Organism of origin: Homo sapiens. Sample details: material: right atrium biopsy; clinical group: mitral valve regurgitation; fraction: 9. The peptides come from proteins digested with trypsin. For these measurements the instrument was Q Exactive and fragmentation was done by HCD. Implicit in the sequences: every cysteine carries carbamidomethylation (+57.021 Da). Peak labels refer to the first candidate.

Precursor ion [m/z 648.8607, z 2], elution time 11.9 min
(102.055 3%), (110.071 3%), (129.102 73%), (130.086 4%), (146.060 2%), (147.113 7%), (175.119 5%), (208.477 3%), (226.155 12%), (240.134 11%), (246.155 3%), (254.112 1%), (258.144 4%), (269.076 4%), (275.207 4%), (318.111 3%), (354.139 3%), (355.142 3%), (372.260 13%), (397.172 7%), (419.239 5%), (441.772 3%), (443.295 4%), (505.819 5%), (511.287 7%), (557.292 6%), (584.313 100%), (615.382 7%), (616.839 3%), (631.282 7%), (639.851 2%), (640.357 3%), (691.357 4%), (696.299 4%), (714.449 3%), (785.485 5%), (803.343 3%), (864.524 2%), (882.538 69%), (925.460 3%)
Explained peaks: immonium E 102.055; y1-H2O 129.102; y1-NH3 130.086; y1 147.113; int(AAP) 240.134; b2-H2O 269.076; y2 275.207; y3 372.260; b3-H2O 397.172; y9²⁺ 441.772; y4 443.295; y10²⁺ 505.819; int(PAVTAA) 511.287; y6 615.382; p-H2O²⁺ 639.851; p-H2O²⁺ M+1 640.357; y7 714.449; y8 785.485; y9-H2O 864.524; y9 882.538; b9 925.460
Possible peptides:
#1 [+27.9949]-EEKPAVTAAPKK | fair